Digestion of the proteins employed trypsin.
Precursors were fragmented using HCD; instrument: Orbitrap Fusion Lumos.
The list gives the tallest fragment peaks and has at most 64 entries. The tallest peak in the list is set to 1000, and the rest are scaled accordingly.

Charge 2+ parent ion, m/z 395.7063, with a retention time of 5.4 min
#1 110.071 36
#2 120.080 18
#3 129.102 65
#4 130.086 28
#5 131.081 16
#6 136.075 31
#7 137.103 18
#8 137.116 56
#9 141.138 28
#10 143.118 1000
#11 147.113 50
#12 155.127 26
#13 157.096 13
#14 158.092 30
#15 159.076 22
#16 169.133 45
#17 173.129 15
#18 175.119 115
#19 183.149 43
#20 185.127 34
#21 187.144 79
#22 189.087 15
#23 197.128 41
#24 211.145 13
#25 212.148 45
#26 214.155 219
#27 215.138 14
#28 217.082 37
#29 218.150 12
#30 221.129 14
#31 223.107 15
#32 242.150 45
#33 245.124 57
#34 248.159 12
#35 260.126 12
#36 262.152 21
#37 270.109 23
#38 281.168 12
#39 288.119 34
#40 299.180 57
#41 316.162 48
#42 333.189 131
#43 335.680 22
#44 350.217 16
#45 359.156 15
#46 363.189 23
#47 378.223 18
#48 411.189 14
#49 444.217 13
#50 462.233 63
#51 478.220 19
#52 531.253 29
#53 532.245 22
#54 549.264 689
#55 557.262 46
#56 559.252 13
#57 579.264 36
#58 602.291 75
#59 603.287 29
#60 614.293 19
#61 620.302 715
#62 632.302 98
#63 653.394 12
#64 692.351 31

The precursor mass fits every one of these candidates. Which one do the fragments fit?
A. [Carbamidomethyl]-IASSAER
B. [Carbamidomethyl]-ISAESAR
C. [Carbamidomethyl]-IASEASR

Answer: C

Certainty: 0.85
Peaks accounted for: AS-CO internal at 131.081, a1 at 143.118, y1-NH3 at 158.092, AS internal at 159.076, y1 at 175.119, SE-CO internal at 189.087, a2 at 214.155, SE internal at 217.082, y4-NH3++ at 223.107, b2 at 242.150, y2-NH3 at 245.124, y2 at 262.152, ASE-H2O internal at 270.109, ASE internal at 288.119, y3-NH3 at 316.162, y3 at 333.189, ASEA internal at 359.156, y4-H2O at 444.217, y4 at 462.233, y5-H2O at 531.253, y5 at 549.264, y6-H2O at 602.291, y6 at 620.302